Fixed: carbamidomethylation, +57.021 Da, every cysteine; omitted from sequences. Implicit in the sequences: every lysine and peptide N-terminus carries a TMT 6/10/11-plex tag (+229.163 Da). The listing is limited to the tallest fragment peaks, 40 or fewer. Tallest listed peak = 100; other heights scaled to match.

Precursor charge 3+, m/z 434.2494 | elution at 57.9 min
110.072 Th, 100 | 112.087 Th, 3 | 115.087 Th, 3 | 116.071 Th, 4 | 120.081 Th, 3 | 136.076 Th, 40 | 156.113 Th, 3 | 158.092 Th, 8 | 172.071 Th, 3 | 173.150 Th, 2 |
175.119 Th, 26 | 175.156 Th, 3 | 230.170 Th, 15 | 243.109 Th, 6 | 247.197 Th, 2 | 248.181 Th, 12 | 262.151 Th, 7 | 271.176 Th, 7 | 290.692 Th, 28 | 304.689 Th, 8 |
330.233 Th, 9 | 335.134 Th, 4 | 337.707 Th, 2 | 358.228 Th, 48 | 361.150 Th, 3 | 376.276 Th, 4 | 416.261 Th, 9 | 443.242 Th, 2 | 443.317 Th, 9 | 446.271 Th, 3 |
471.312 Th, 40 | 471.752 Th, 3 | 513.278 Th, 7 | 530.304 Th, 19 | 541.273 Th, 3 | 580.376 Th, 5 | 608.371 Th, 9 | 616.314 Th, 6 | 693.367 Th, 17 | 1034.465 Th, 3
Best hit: QLHYNGALR (prob. 0.99)
Molecular formula: C55[13C]4H94N17[15N]O15 | Theoretical neutral mass: 1299.7251 Da | Share of listed intensity explained: 82% | From protein: Prolyl hydroxylase EGLN3 (Egln3, Q91UZ4) | Species: Mus musculus | Measured neutral mass: 1299.726 Da | Order taken from the database: A7-L8
Interpreted peaks: imm. H at 110.07 | imm. R-NH3 at 112.09 | imm. Y at 136.08 | y1-NH3 at 158.09 | int NG at 172.07 | y1 at 175.12 | intact tag at 230.17 | int NGA at 243.11 | y2-NH3 at 271.18 | b3++ at 304.69 | a1 at 330.23 | int YNG at 335.13 | b1 at 358.23 | y4 at 416.26 | b5++ at 443.24 | a2 at 443.32 | b2 at 471.31 | b6++ at 471.75 | y5-NH3 at 513.28 | y5 at 530.30 | a3 at 580.38 | b3 at 608.37 | y6 at 693.37

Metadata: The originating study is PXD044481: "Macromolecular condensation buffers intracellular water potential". The biological material was derived from Mus musculus. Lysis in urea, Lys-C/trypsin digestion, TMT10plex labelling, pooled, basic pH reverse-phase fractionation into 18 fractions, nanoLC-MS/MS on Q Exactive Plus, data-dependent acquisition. Recorded for this sample: material: primary lung fibroblasts; tmt channels: control, hypoosmotic, hyperosmotic, low temperature, high temperature (duplicates) mixed in one run. Proteins were subjected to digestion with trypsin. Peptides were fragmented with HCD.